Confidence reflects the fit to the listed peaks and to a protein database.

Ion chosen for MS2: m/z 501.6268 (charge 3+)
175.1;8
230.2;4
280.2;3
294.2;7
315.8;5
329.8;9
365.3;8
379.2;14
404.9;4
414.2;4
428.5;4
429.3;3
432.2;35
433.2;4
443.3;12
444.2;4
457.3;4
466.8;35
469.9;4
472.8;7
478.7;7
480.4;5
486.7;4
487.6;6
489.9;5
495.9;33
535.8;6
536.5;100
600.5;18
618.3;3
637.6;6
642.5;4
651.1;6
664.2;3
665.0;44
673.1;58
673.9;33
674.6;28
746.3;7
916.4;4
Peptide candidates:
- [+229.1629]-K[+229.1629]AVQADQER, 0.99
Monoisotopic mass: 1501.8618 Da | Error: -2.2 ppm | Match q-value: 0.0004 | Source protein: Leucine-rich repeat-containing protein 59 (Lrrc59, Q5RJR8) | Location: 149-157 | Residues the ladder does not order: none
Peak labels: y1 = 175.1, b1 2+ = 294.2, b2 2+ = 329.8, b3 2+ = 379.2, y3 = 432.2, y3 isotope = 433.2, b4 2+ = 443.3, b5 2+ = 478.7, prec-H2O 3+ = 495.9, b6 2+ = 536.5, b7 2+ = 600.5, y5 = 618.3, b8 2+ = 665.0, y6 = 746.3, y8 = 916.4

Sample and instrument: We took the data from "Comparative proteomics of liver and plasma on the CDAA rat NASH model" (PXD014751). The analysed material came from Rattus norvegicus. Rats were fed a choline-deficient L-amino acid-defined (CDAA) diet with cholesterol to induce NASH or a choline-supplemented (CSAA) control diet, and liver and plasma were profiled by TMT proteomics at 12 weeks to find fibrosis-predictive plasma biomarkers. Healthy and diseased animals were distributed equally across TMT plexes, and the results were integrated with liver RNA-Seq and histology. Experimental condition: strain: Han Wistar (RjHan:WI); time: 12 weeks on diet; diet: CDAA and CSAA animals mixed in one TMT plex. The enzyme used for digestion was trypsin. The spectra come from Orbitrap Fusion Lumos, and fragmentation was by CID. The fragment scans are low resolution (about ±0.5 m/z).